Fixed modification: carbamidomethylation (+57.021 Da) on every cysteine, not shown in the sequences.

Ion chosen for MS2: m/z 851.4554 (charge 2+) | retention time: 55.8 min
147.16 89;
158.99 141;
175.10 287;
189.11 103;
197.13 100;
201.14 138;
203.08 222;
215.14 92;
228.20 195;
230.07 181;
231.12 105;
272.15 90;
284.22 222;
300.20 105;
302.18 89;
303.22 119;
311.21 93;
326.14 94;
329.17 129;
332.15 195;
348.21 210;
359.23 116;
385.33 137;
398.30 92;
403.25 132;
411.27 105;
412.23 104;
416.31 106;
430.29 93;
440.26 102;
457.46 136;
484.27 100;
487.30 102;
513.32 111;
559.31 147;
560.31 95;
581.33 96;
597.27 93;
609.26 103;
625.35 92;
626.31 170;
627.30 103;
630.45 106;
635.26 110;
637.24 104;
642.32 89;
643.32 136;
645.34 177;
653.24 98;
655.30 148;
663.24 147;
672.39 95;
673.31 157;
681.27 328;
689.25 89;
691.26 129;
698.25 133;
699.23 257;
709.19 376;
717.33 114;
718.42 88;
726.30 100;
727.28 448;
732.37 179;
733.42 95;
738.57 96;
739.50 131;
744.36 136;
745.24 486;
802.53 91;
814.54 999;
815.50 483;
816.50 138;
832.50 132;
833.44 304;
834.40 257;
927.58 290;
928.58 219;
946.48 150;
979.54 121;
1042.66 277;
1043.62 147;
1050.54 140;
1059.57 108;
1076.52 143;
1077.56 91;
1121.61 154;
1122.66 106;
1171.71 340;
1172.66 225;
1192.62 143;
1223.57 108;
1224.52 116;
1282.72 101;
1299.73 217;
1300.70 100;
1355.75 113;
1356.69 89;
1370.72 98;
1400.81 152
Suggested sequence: TSLTQEDLPSSLAALR
ID confidence: 99%
Lower-ranked matches: nothing close
PTMs: none; Molecular formula: C72H124N20O27; Monoisotopic mass: 1700.8945 Da; Explained intensity: 33%; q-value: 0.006; Species: Trypanosoma brucei; Neutral mass: 1700.896 Da
Assigned peaks:
175.10 → y1 +R
359.23 → y3 +AL
430.29 → y4 +A
630.45 → y6 +SL
717.33 → y7 +S
814.54 → y8 +P
927.58 → y9 +L
1042.66 → y10 +D
1171.71 → y11 +E
1299.73 → y12 +Q
1400.81 → y13 +T
189.11 → b2 +TS
302.18 → b3 +L
403.25 → b4 +T
1282.72 → y12-17
284.22 → b3-18
385.33 → b4-18
513.32 → b5-18
642.32 → b6-18
643.32 → b6-17
815.50 → y8 iso1
928.58 → y9 iso1
1043.62 → y10 iso1
1172.66 → y11 iso1
1300.70 → y12 iso1

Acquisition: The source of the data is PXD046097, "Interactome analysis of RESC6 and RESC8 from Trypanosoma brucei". The analysed material came from Trypanosoma brucei. Sample conditions: strain: procyclic form 29-13; material: mitochondrial extract; extract: streptavidin pulldown of biotinylated proteins; genotype: RESC6-TurboID, RESC14 RNAi. Proteins were cut into peptides with trypsin. The instrument was Orbitrap Fusion Lumos, and the fragmentation method was HCD. Fragment tolerance: 0.5 m/z.